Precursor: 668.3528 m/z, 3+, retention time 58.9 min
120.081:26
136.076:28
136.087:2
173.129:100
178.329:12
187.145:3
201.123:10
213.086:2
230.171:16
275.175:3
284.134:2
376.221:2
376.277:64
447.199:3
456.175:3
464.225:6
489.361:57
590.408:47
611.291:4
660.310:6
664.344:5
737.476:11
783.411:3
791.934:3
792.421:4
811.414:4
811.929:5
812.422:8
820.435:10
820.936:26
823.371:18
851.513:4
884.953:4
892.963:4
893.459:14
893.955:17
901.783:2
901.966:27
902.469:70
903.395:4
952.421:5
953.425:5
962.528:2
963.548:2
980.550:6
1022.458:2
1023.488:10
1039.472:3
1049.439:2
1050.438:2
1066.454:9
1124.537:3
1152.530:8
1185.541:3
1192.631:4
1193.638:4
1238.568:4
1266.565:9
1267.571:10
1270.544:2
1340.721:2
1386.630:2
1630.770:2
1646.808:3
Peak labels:
a2 173.13
y1 376.28
y2 489.36
y3 590.41
imm(Y) 136.08
y13(2+) 901.97
imm(F) 120.08
y13-17(2+) iso1 893.96
tag ion 230.17
y13-17(2+) 893.46
y4 737.48
b11 iso1 1267.57
b2 201.12
b9 1023.49
y12(2+) 820.44
b11 1266.57
b10 1152.53
y6 980.55
internal-YGSR 464.23
b6 664.34
y12-17(2+) 811.93
y13-18(2+) 892.96
y5 851.51
y8 iso1 1193.64
y8 1192.63
b7 811.41
a10 1124.54
y11-17(2+) 783.41
internal-PDEN 456.18
y11(2+) 791.93
y6-17 963.55
internal-PD 213.09
Peptide call: SIYGSRFPDENFTLK(tmt) (prob. 99%)
Modified residues: a TMT 6/10/11-plex tag on K15 | Chemical formula: C89[13C]4H140N21[15N]O27 | Precursor error: +0.1 ppm | Share of listed intensity explained: 70% | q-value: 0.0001 | From protein: Peptidyl-prolyl cis-trans isomerase F, mitochondrial (PPIF, P30405) | Residues: 119-133 | Residues the ladder does not order: S1-I2, S5-R6, P8-D9

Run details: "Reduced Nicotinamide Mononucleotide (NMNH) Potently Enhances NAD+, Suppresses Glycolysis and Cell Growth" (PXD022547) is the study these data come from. Sample source (organism): Homo sapiens. Sample conditions: material: cultured cells. The protein sample was treated with trypsin for digestion. Fragmentation by HCD; spectra measured on Orbitrap Fusion Lumos.